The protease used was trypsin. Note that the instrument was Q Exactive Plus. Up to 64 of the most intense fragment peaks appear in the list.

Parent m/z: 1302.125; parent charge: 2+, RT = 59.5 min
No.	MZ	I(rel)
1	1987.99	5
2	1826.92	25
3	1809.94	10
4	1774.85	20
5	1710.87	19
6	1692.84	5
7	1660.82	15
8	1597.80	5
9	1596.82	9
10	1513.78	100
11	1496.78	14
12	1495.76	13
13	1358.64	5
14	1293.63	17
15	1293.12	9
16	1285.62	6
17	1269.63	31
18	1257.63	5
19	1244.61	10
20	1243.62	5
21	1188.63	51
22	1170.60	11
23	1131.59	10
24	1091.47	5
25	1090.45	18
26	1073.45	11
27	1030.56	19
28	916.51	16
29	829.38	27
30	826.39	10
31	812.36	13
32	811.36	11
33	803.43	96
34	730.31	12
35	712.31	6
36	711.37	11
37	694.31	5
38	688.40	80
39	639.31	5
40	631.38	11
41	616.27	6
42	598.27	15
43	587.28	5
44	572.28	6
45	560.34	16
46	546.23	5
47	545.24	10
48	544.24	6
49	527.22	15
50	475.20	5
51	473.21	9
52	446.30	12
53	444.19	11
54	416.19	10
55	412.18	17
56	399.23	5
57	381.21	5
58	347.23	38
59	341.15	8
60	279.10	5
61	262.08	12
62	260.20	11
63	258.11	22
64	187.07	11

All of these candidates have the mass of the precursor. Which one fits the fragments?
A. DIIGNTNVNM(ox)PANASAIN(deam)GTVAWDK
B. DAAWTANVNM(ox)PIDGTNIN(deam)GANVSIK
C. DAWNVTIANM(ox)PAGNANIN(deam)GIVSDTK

DAAWTANVNM(ox)PIDGTNIN(deam)GANVSIK, listed as B. How many b and y ions match? 2 for A, 24 for B and 2 for C.

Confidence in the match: 99%
Annotated peaks: 1513.78 = y(15), 803.43 = y(8), 688.40 = y(7), 1188.63 = y(12), 347.23 = y(3), 829.38 = b(8), 258.11 = b(3), 1774.85 = y(17), 1710.87 = y(17)-CH4SO, 1030.56 = y(10), 1090.45 = b(10), 1293.63 = p-NH3 2+, 916.51 = y(9), 560.34 = y(5), 527.22 = b(5)-H2O, 1660.82 = y(16), 598.27 = b(6)-H2O, 1496.78 = y(15)-NH3, 1495.76 = y(15)-H2O, 812.36 = b(8)-NH3, 446.30 = y(4), 262.08 = internal NM(ox), 730.31 = b(7), 260.20 = y(2), 811.36 = b(8)-H2O, 444.19 = b(4), 1170.60 = y(12)-H2O, 1073.45 = b(10)-NH3, 187.07 = b(2), 631.38 = y(6), 1244.61 = y(24) 2+, 1131.59 = y(11), 1809.94 = y(18)-CH4SO, 545.24 = b(5), 1596.82 = y(16)-CH4SO, 1293.12 = p-H2O 2+, 473.21 = internal M(ox)PID, 616.27 = b(6), 1285.62 = y(13)-H2O, 712.31 = b(7)-H2O, 1987.99 = y(19), 475.20 = internal NVNM(ox)